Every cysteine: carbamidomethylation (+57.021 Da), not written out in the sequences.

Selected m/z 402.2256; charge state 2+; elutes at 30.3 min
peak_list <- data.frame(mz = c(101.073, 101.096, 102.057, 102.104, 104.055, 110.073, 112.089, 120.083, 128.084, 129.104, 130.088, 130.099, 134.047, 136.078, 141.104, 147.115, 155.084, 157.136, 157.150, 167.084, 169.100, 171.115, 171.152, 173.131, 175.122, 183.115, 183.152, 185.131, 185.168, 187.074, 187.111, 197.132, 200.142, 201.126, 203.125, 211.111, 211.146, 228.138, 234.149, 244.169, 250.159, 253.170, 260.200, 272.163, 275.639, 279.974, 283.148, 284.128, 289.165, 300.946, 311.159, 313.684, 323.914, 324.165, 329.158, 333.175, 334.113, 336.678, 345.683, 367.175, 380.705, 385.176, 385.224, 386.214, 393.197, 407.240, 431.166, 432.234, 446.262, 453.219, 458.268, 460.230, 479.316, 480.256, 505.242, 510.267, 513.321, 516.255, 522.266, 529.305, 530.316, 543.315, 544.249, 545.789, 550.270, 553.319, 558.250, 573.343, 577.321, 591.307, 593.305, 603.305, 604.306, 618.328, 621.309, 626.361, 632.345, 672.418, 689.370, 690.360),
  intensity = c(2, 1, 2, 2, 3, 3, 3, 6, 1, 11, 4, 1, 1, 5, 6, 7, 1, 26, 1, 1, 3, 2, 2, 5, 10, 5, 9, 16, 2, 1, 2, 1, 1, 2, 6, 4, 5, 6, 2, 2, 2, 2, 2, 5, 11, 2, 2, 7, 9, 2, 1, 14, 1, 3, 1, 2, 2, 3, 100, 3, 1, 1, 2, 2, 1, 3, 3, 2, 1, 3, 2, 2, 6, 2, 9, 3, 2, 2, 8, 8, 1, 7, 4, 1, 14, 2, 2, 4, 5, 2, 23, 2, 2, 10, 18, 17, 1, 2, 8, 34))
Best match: IPADM(ox)LK (near certain)
PTMs: oxidation on M5
Bonds covered: 6 of 6
Precursor neutral mass: 802.437 Da
Order taken from the database: none
Interpreted peaks: imm(M) 104.055; y1-H2O 129.104; y1-NH3 130.088; y1 147.115; a2 183.152; b2 211.146; y2 260.200; internal PAD 284.128; y6-CH4SO++ 313.684; internal ADM(ox) 334.113; y6-H2O++ 336.678; y6++ 345.683; y3 407.240; internal PADM(ox) 431.166; y4-CH4SO 458.268; b5-CH4SO 480.256; y4-NH3 505.242; a5 516.255; y4 522.266; y5-CH4SO 529.305; b5 544.249; y5 593.305; y6-CH4SO 626.361; y6 690.360

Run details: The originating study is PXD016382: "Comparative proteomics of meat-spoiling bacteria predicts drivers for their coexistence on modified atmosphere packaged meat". Sample details: material: bacterial cells; medium: meat simulation medium; time: exponential growth phase. Enzymatic digestion was performed using trypsin. Instrument used: Q Exactive HF-X. Fragmentation used: HCD.